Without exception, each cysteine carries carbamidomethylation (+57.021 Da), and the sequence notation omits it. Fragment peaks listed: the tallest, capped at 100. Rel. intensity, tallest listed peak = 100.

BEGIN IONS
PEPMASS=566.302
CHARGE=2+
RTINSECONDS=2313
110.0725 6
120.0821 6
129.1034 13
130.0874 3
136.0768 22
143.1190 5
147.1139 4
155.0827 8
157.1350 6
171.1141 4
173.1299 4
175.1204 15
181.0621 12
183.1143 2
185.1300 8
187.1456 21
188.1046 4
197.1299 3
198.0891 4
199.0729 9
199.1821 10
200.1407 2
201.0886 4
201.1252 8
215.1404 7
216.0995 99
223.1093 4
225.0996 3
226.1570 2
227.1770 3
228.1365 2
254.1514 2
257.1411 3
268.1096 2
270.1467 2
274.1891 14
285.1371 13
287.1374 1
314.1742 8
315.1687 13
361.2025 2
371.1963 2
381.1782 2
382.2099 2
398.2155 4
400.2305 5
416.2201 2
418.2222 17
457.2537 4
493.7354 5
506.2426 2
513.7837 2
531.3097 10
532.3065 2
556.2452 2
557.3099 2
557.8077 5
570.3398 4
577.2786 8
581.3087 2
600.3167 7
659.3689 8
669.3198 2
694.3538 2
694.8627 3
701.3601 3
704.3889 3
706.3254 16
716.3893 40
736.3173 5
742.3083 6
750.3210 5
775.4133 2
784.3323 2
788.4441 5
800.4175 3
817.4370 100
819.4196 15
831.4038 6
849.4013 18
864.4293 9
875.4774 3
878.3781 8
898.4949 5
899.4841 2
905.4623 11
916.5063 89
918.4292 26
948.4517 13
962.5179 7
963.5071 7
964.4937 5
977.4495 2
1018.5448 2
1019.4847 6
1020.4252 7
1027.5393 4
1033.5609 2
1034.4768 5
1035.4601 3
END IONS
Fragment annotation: 143.12 is int. IG-CO; 171.11 is int. IG; 173.13 is int. VT-CO; 175.12 is y1; 183.11 is int. VT-H2O; 188.10 is a2; 198.09 is b2-H2O; 199.07 is b2-NH3; 200.14 is int. QV-CO; 201.13 is int. VT; 216.10 is b2; 228.14 is int. QV; 287.14 is int. TGQ; 315.17 is b3; 361.20 is y2; 416.22 is b4; 418.22 is y3; 513.78 is y9-H2O++; 531.31 is y4; 659.37 is y5; 716.39 is y6; 800.42 is y7-NH3; 817.44 is y7; 898.49 is y8-H2O; 899.48 is y8-NH3; 916.51 is y8; 1027.54 is y9-NH3
Proposed peptide: SQVTGQIGWR
Probability correct: 99%
Lower-ranked matches: -
Modifications: none | Formula: C49H78N16O15 | Share of listed intensity explained: 50% | From protein: AP-2 complex subunit mu (AP2M1, Q96CW1) | Taxon: Homo sapiens

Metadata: In terms of species, the sample is from Homo sapiens. For these spectra the fragmentation method was HCD.